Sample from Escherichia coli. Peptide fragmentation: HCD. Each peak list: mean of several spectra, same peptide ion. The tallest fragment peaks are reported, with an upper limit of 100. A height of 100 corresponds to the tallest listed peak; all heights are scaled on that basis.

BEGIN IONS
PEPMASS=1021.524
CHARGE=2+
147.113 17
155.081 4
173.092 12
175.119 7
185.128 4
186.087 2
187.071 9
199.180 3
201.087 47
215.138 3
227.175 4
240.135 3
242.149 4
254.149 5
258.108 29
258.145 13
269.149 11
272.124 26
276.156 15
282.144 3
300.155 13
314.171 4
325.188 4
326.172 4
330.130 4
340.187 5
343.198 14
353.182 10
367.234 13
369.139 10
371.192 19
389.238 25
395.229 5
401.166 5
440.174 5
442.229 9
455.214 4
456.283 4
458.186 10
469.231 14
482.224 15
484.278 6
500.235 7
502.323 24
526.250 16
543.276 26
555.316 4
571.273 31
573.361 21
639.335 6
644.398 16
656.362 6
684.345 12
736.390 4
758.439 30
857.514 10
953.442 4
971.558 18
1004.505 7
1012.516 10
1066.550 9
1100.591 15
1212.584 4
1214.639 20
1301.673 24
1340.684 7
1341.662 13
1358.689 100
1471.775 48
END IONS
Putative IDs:
1. AEAEGLLGSNENVNAALLEK - 0.99
Modified residues: none
Chemical formula: C86H144N24O33
Monoisotopic mass: 2041.0328 Da
Share of listed intensity explained: 74%
Bond coverage: 18 of 19
Protein match: Glyoxylate/hydroxypyruvate reductase B (ghrB, P37666)
Organism: Escherichia coli
Peak assignments:
m/z 1358.689: y13
m/z 1471.775: y14
m/z 201.087: b2
m/z 571.273: b6
m/z 758.439: y7
m/z 258.108: int(AEG)
m/z 543.276: a6
m/z 272.124: b3
m/z 389.238: y3
m/z 1301.673: y12
m/z 502.323: y4
m/z 573.361: y5
m/z 1214.639: y11
m/z 371.192: int(AEGL)
m/z 971.558: y9
m/z 147.113: y1
m/z 644.398: y6
m/z 276.156: y2
m/z 1100.591: y10
m/z 1341.662: y13-NH3
m/z 300.155: int(EGL)
m/z 258.145: y2-H2O
m/z 173.092: a2
m/z 857.514: y8
m/z 1012.516: p-H2O²⁺
m/z 458.186: b5
m/z 187.071: int(EG)
m/z 1340.684: y13-H2O
m/z 401.166: b4
m/z 440.174: b5-H2O
m/z 185.128: int(AL)
m/z 227.175: int(LL)
m/z 736.390: y14²⁺
m/z 330.130: int(EAE)
m/z 282.144: int(EGL-H2O)
m/z 199.180: int(LL-CO)
m/z 186.087: int(NA)